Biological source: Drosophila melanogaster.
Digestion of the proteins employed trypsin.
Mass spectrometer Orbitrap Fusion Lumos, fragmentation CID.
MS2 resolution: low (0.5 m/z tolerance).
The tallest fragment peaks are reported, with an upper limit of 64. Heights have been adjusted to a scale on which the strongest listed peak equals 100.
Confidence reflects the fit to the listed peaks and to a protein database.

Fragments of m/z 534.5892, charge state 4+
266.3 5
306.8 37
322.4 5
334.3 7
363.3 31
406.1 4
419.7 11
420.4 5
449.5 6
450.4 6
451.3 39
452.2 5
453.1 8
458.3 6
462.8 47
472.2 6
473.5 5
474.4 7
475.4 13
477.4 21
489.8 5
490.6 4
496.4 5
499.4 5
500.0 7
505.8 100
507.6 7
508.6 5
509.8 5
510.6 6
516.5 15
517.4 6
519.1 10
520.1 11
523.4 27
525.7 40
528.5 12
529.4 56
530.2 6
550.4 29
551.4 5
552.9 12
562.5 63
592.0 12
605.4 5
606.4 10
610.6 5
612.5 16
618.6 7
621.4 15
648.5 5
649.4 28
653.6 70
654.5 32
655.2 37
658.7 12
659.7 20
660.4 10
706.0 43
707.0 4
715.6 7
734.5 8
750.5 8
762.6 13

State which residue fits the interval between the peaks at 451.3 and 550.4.
Between the peaks lies a gap of 99.1, matching valine (V), for which the residue mass is 99.1.

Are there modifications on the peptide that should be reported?
Yes, a TMTpro tag on the N-terminus, a TMTpro tag on K7 and a TMTpro tag on K11.

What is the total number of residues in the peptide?
Peptide length = 11 residues.

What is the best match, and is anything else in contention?
(tmtpro)-AVHILDK(tmtpro)EAVK(tmtpro), confident, 99%

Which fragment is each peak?
306.8 b3++; 363.3 b4++; 419.7 b5++; 451.3 y1; 452.2 y1 13C; 462.8 b7+++; 475.4 b2; 477.4 b6++; 505.8 b8+++; 550.4 y2; 551.4 y2 13C; 562.5 b10+++; 592.0 y5++; 612.5 b3; 621.4 y3; 649.4 y6++; 706.0 y7++; 750.5 y4; 762.6 y8++